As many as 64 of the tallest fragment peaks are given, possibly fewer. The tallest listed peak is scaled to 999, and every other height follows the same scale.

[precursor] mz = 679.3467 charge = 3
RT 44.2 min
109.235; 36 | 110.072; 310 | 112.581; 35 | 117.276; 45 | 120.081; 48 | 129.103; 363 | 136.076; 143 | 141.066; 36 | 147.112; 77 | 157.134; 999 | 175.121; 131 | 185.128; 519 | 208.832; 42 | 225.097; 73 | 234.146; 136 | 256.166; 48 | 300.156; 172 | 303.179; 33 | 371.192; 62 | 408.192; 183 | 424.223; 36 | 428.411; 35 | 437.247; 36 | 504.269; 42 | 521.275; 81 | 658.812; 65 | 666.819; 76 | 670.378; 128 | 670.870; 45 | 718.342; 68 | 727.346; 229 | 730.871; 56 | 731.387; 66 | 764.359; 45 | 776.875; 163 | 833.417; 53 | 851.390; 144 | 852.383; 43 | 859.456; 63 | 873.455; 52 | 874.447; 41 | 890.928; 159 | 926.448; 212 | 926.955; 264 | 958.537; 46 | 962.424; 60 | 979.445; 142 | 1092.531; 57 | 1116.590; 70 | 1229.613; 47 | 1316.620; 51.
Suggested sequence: ALADLVHSHIQSNELC[Propionamide]SK
Match confidence: fairly high, 90%
Molecular formula: C86H142N26O29S; Calculated mass: 2035.0157 Da; Error: +1.3 ppm; Cleavages seen: 15 of 17; From protein: Ferrochelatase, mitochondrial (FECH, P22830); Species: Homo sapiens; Neutral mass: 2035.018 Da
Fragment ions: H immonium = 110.07, y1-H2O = 129.10, y1 = 147.11, a2 = 157.13, b2 = 185.13, int HS = 225.10, y2 = 234.15, b3 = 256.17, int LAD = 300.16, b4 = 371.19, y3 = 408.19, int LVHS = 437.25, y4 = 521.28, y11++ = 658.81, y12-H2O++ = 718.34, y12++ = 727.35, y6 = 764.36, y13++ = 776.88, y14++ = 833.42, y7 = 851.39, y15++ = 890.93, y16++ = 926.45, y16++ 13C = 926.96, y8-NH3 = 962.42, y8 = 979.45, y9 = 1092.53, y10 = 1229.61, y11 = 1316.62

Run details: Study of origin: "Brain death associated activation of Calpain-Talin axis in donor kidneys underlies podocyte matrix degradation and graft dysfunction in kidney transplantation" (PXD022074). Sample from Homo sapiens. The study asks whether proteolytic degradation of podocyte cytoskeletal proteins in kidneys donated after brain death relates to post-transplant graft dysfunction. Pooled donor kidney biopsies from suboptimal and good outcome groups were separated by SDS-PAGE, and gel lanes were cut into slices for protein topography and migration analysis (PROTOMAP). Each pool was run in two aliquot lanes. Recorded for this sample: run type: fraction series; material: kidney cortex biopsy, pooled; fraction: gel slice 15. The peptides result from digestion with trypsin. Note that the instrument was Q Exactive HF.